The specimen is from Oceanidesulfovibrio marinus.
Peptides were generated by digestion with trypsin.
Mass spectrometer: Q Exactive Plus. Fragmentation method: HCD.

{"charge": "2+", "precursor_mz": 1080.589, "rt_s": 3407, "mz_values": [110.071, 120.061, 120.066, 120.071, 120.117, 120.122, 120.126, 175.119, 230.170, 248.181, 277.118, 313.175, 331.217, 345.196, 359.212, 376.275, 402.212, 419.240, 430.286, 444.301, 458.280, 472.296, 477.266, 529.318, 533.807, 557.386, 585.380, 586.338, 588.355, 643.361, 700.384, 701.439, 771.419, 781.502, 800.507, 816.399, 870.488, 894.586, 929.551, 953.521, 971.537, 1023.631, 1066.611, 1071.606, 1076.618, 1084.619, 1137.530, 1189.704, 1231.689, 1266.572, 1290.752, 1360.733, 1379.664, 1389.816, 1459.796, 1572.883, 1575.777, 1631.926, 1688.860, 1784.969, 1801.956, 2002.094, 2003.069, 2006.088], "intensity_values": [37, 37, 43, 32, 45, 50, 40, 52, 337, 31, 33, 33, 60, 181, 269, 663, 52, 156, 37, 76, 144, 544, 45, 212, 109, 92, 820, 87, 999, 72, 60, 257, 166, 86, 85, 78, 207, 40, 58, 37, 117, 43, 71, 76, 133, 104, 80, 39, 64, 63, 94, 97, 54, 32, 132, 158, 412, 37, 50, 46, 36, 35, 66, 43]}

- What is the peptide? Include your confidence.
  [+229.1629]-ELLPVLESSFPNGEPFR 90%

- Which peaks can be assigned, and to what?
  175.119 y1; 230.170 cleaved tag; 331.217 a1; 359.212 b1; 402.212 y3-NH3; 419.240 y3; 444.301 a2; 472.296 b2; 557.386 a3; 585.380 b3; 781.502 b5; 816.399 y7; 894.586 b6; 1023.631 b7; 1137.530 y10; 1266.572 y11; 1379.664 y12; 1575.777 y14; 1688.860 y15; 1801.956 y16
Likely co-fragmented peptide: [+229.1629]-DLAGGGAVTIFEVLPDK[+229.1629], 2+, precursor 1080.62. Ions: 376.275 y1; 458.280 b2; 529.318 b3; 586.338 b4; 588.355 y3; 643.361 b5; 700.384 b6; 701.439 y4; 771.419 b7; 800.507 y5; 870.488 b8; 929.551 y6; 971.537 b9; 1076.618 y7; 1084.619 b10; 1189.704 y8; 1231.689 b11; 1290.752 y9; 1360.733 b12; 1389.816 y10; 1459.796 b13; 1572.883 b14; 1631.926 y14; 1784.969 b16